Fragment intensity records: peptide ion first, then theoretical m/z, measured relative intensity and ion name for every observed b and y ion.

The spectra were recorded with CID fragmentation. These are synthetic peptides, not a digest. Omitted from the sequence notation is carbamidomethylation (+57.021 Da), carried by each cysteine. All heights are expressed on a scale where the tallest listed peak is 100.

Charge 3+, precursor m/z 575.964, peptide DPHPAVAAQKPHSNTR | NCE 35
1) 175.119:1 "y1"
2) 175.577:1 "b3²⁺"
3) 213.087:1 "b2"
4) 224.103:1 "b4²⁺"
5) 239.124:1 "y4²⁺"
6) 309.156:1 "b6²⁺"
7) 350.146:4 "b3"
8) 356.180:2 "y6²⁺"
9) 380.193:1 "b8²⁺"
10) 390.210:1 "y3"
11) 420.228:1 "y7²⁺"
12) 447.199:1 "b4"
13) 477.242:1 "y4"
14) 508.270:1 "b10²⁺"
15) 518.236:1 "b5"
16) 519.776:1 "y9²⁺"
17) 555.294:2 "y10²⁺"
18) 556.796:1 "b11²⁺"
19) 604.828:2 "y11²⁺"
20) 614.300:1 "y5"
21) 617.304:1 "b6"
22) 625.325:1 "b12²⁺"
23) 640.347:8 "y12²⁺"
24) 668.841:1 "b13²⁺"
25) 688.873:100 "y13²⁺"
26) 711.353:5 "y6"
27) 757.403:3 "y14²⁺"
28) 759.378:1 "b8"
29) 776.387:1 "b15²⁺"
30) 805.929:1 "y15²⁺"
31) 839.448:1 "y7"
32) 887.437:1 "b9"
33) 967.507:1 "y8"
34) 1015.532:1 "b10"
35) 1038.544:1 "y9"
36) 1109.581:1 "y10"

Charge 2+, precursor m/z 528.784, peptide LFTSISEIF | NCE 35
1) 166.086:38 "y1"
2) 261.160:4 "b2"
3) 279.170:21 "y2"
4) 362.207:10 "b3"
5) 408.213:10 "y3"
6) 449.239:9 "b4"
7) 495.245:100 "y4"
8) 562.324:99 "b5"
9) 608.329:9 "y5"
10) 649.356:11 "b6"
11) 695.361:5 "y6"
12) 778.398:20 "b7"
13) 796.409:3 "y7"
14) 891.482:94 "b8"
15) 943.477:1 "y8"

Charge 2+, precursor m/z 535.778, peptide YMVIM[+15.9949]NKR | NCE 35
1) 175.119:10 "y1"
2) 282.650:2 "y4²⁺"
3) 295.111:69 "b2"
4) 303.214:4 "y2"
5) 339.192:7 "y5²⁺"
6) 388.726:89 "y6²⁺"
7) 394.180:31 "b3"
8) 417.257:16 "y3"
9) 448.722:1 "b7²⁺"
10) 454.246:37 "y7²⁺"
11) 507.264:7 "b4"
12) 564.292:42 "y4"
13) 654.299:3 "b5"
14) 677.376:90 "y5"
15) 768.342:1 "b6"
16) 776.445:100 "y6"
17) 896.437:5 "b7"
18) 907.485:4 "y7"

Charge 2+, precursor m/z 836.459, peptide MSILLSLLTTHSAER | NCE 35
1) 304.162:2 "y2"
2) 332.164:6 "b3"
3) 375.199:3 "y3"
4) 401.196:4 "y7²⁺"
5) 445.248:7 "b4"
6) 457.738:1 "y8²⁺"
7) 462.231:17 "y4"
8) 514.280:15 "y9²⁺"
9) 557.796:8 "y10²⁺"
10) 558.332:8 "b5"
11) 599.290:32 "y5"
12) 605.847:3 "b11²⁺"
13) 614.338:8 "y11²⁺"
14) 645.364:4 "b6"
15) 649.363:1 "b12²⁺"
16) 670.880:13 "y12²⁺"
17) 700.337:46 "y6"
18) 727.422:11 "y13²⁺"
19) 749.403:1 "b14²⁺"
20) 758.448:6 "b7"
21) 770.938:5 "y14²⁺"
22) 801.385:91 "y7"
23) 871.532:4 "b8"
24) 914.469:86 "y8"
25) 972.580:2 "b9"
26) 1027.553:43 "y9"
27) 1073.627:1 "b10"
28) 1114.585:100 "y10"
29) 1210.686:7 "b11"
30) 1227.669:33 "y11"
31) 1297.718:5 "b12"
32) 1340.753:7 "y12"
33) 1368.755:2 "b13"
34) 1453.837:1 "y13"
35) 1497.798:7 "b14"
36) 1540.869:1 "y14"

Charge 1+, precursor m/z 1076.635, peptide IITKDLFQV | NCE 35
1) 328.223:1 "b3"
2) 393.213:1 "y3"
3) 456.318:5 "b4"
4) 506.297:1 "y4"
5) 571.345:22 "b5"
6) 621.324:1 "y5"
7) 684.429:42 "b6"
8) 749.419:14 "y6"
9) 831.497:100 "b7"
10) 850.467:38 "y7"
11) 959.556:93 "b8"
12) 963.551:2 "y8"

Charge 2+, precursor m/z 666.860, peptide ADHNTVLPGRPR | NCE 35
1) 187.071:1 "b2"
2) 272.172:1 "y2"
3) 324.130:1 "b3"
4) 397.753:1 "y7²⁺"
5) 428.273:1 "y3"
6) 438.173:1 "b4"
7) 448.277:1 "y8²⁺"
8) 453.227:1 "b9²⁺"
9) 485.294:1 "y4"
10) 505.299:1 "y9²⁺"
11) 531.278:1 "b10²⁺"
12) 539.221:1 "b5"
13) 573.828:100 "y10²⁺"
14) 579.804:1 "b11²⁺"
15) 582.347:8 "y5"
16) 631.342:2 "y11²⁺"
17) 638.289:2 "b6"
18) 695.431:4 "y6"
19) 751.373:3 "b7"
20) 794.500:1 "y7"
21) 848.426:1 "b8"
22) 895.547:1 "y8"
23) 1009.590:1 "y9"
24) 1061.549:2 "b10"
25) 1158.601:1 "b11"

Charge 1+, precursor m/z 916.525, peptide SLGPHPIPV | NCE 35
1) 328.223:1 "y3"
2) 355.198:1 "b4"
3) 425.276:2 "y4"
4) 492.257:20 "b5"
5) 562.335:3 "y5"
6) 589.309:7 "b6"
7) 659.388:4 "y6"
8) 702.393:100 "b7"
9) 716.409:11 "y7"
10) 799.446:7 "b8"
11) 829.493:1 "y8"

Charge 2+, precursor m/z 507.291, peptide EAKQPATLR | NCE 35
1) 175.119:15 "y1"
2) 201.087:1 "b2"
3) 229.124:1 "b4²⁺"
4) 279.174:1 "y5²⁺"
5) 288.203:4 "y2"
6) 313.169:2 "b6²⁺"
7) 329.182:7 "b3"
8) 343.203:2 "y6²⁺"
9) 363.693:2 "b7²⁺"
10) 389.251:4 "y3"
11) 407.251:20 "y7²⁺"
12) 420.235:3 "b8²⁺"
13) 442.769:33 "y8²⁺"
14) 457.241:26 "b4"
15) 460.288:2 "y4"
16) 554.293:2 "b5"
17) 557.341:100 "y5"
18) 625.330:1 "b6"
19) 685.399:28 "y6"
20) 726.378:1 "b7"
21) 813.494:3 "y7"
22) 839.462:8 "b8"
23) 884.531:1 "y8"

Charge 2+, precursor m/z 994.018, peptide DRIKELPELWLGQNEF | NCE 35
1) 295.129:1 "y2"
2) 385.219:3 "b3"
3) 409.172:7 "y3"
4) 491.272:2 "b8²⁺"
5) 513.314:20 "b4"
6) 537.230:5 "y4"
7) 594.252:13 "y5"
8) 642.357:35 "b5"
9) 697.396:21 "b11²⁺"
10) 707.336:24 "y6"
11) 755.441:100 "b6"
12) 789.936:17 "b13²⁺"
13) 846.957:28 "b14²⁺"
14) 852.494:14 "b7"
15) 858.454:13 "y14²⁺"
16) 893.415:39 "y7"
17) 911.478:98 "b15²⁺"
18) 936.504:68 "y15²⁺"
19) 981.536:37 "b8"
20) 1006.499:5 "y8"
21) 1094.620:69 "b9"
22) 1135.542:4 "y9"
23) 1232.595:69 "y10"
24) 1280.700:75 "b10"
25) 1345.679:14 "y11"
26) 1393.784:67 "b11"
27) 1450.805:9 "b12"
28) 1474.721:4 "y12"
29) 1578.864:10 "b13"
30) 1602.816:4 "y13"
31) 1692.907:1 "b14"
32) 1715.900:2 "y14"